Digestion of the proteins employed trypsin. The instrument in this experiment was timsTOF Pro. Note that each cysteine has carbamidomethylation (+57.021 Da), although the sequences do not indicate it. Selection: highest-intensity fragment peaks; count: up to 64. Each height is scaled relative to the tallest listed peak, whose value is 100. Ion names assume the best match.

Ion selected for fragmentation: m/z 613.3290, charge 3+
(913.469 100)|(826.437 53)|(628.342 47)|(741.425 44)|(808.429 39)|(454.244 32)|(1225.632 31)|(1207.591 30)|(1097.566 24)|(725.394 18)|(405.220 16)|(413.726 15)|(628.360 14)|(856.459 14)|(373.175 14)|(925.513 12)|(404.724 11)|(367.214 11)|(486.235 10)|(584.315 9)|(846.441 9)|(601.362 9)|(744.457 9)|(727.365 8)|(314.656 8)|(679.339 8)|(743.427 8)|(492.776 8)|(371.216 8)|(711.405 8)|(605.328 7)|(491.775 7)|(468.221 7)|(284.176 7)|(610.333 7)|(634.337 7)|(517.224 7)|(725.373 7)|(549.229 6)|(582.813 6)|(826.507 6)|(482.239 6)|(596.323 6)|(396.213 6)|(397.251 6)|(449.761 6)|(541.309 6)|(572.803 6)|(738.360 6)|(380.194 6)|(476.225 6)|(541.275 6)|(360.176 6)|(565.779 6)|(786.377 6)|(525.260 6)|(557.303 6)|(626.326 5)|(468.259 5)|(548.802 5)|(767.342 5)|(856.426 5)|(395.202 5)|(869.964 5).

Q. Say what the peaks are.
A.
y(2) +HK: 284.176
y(3) +I: 397.251
y(5) +GS: 541.309
y(6) +S: 628.342
y(7) +L: 741.425
y(7)^2: 371.216
y(8) +D: 856.459
y(9) +G: 913.469
y(11)^2 +TV: 557.303
y(17)^2: 869.964
b(4): 468.259
b(7) +GSI: 725.394
b(8) +T: 826.437
b(8)^2: 413.726
b(9) +V: 925.513
b(10)^2 +G: 491.775
b(11) +D: 1097.566
b(17)^2: 846.441
y(6)-18: 610.333
y(12)-17^2: 605.328
b(8)-18: 808.429
b(8)-18^2: 404.724
b(9)-18^2: 454.244
DGSI internal: 373.175
GSIH internal: 395.202

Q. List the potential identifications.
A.
- VRPDGSITVGDLSGSIHK (0.99)

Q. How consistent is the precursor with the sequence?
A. Calculated m/z 613.3304 implies an error of -2.3 ppm.

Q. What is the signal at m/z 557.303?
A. Peak m/z 557.303 -> y(11)^2: the last 11 residues (TVGDLSGSIHK), charge 2+.

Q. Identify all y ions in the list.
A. y2, y3, y5, y6, y7, y8, y9, y11 and y17.